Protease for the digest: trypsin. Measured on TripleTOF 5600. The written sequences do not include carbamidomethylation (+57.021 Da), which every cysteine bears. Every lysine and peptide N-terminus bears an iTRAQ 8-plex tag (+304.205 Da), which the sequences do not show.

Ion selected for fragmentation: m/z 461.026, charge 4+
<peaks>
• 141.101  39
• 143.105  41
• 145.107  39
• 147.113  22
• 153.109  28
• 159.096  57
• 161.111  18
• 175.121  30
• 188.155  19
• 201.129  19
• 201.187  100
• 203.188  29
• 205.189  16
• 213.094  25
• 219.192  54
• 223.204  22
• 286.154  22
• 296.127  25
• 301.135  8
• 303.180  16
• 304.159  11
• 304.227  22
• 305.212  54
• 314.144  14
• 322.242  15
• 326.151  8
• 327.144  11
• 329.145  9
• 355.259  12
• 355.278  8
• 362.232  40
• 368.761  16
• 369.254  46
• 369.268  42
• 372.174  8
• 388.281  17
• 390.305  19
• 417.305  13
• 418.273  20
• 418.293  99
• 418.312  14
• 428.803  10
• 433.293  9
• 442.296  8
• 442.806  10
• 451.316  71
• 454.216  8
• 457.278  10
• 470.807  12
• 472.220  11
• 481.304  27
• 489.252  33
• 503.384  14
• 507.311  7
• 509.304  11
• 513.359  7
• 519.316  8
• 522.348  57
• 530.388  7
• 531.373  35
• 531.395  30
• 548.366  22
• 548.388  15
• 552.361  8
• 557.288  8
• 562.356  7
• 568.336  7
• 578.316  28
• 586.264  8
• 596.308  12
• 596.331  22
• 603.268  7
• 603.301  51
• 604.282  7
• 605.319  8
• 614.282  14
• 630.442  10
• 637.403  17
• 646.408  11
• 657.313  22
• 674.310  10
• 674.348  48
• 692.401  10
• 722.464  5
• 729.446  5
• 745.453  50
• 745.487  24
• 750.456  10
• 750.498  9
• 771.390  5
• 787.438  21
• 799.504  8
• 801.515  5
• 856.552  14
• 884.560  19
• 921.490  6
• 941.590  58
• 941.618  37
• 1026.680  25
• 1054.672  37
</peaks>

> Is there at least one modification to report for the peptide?
No, nothing to report.

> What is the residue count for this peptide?
Its length is 10 residues.

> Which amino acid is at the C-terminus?
R, arginine.

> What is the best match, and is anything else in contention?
{"KFGLLANWQR": "confident"}

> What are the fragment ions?
| m/z | ion |
|---|---|
| 175.121 | y1 |
| 286.154 | y2-NH3 |
| 303.180 | y2 |
| 305.212 | intact tag |
| 369.254 | b1 2+ |
| 489.252 | y3 |
| 586.264 | y4-NH3 |
| 603.301 | y4 |
| 657.313 | y5-NH3 |
| 674.348 | y5 |
| 941.590 | b3 |
| 1054.672 | b4 |

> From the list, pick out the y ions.
y1, y2, y3, y4 and y5.